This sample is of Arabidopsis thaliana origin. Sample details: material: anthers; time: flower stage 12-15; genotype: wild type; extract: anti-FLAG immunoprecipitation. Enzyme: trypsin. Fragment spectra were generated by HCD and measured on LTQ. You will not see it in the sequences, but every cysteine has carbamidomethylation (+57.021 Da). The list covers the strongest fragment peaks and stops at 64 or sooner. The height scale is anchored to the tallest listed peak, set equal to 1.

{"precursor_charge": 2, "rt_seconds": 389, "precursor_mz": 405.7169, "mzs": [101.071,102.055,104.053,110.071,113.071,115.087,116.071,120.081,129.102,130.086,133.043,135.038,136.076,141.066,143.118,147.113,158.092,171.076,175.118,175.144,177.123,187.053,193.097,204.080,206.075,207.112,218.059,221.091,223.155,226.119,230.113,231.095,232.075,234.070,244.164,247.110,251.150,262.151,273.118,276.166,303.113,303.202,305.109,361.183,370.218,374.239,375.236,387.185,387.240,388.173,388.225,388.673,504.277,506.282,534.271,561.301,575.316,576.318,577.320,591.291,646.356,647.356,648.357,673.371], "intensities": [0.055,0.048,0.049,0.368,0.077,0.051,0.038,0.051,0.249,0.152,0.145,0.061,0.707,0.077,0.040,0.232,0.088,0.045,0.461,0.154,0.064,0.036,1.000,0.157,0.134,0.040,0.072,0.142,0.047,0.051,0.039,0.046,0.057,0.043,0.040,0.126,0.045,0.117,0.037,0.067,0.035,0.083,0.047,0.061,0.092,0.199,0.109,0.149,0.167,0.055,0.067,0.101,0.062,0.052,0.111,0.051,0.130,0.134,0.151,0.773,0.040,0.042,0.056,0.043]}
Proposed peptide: HPQVMAK
Reliability: fairly confident
Monoisotopic mass: 809.4218 Da
Error: -3.1 ppm
Explained intensity: 15%
Cleavages seen: 3 of 6
Measured neutral mass: 809.419 Da
Order taken from the database: Q3-A6
What each peak is: 101.07 (Imm-Q) | 104.05 (Imm-M) | 110.07 (Imm-H) | 129.10 (y1-H2O+) | 130.09 (y1-NH3+) | 147.11 (y1+) | 576.32 (y5+) | 673.37 (y6+)